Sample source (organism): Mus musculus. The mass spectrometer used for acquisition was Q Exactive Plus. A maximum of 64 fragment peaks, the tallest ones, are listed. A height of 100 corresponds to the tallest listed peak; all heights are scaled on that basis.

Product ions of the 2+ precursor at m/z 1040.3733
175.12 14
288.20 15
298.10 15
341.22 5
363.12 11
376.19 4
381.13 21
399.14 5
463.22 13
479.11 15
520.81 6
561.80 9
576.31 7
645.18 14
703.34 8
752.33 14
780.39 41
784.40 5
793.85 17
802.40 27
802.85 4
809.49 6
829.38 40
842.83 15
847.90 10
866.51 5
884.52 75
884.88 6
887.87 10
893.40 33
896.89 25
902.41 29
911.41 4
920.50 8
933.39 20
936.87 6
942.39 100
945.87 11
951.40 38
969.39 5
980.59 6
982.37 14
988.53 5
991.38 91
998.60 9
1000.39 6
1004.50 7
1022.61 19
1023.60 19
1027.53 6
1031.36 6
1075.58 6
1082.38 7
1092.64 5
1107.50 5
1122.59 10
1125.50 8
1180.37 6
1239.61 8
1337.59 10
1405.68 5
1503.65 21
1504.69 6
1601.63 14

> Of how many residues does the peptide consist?
It has 16 residues.

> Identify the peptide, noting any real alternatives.
HC[+57.0215]T[+79.9663]PS[+79.9663]PDRS[+79.9663]PELSSNR
Posterior probability: 99%

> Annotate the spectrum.
mz,ion
175.12,y1+
376.19,y3+
463.22,y4+
576.31,y5+
802.40,y7+
1125.50,y9+
1337.59,y11+
1601.63,y13+
298.10,b2+
479.11,b3+
784.40,y7-H2O+
951.40,y8-H2O+
1027.53,y9-H3PO4+
1239.61,y11-H3PO4+
1503.65,y13-H3PO4+
752.33,y13-H3PO4++
842.83,y14-H3PO4++
381.13,b3-H3PO4+
645.18,b5-H3PO4+
991.38,p-H3PO4++
1031.36,p-H2O++

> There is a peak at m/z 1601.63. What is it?
The ion at m/z 1601.63 is y13+, corresponding to the last 13 residues (PSPDRSPELSSNR), charge 1+.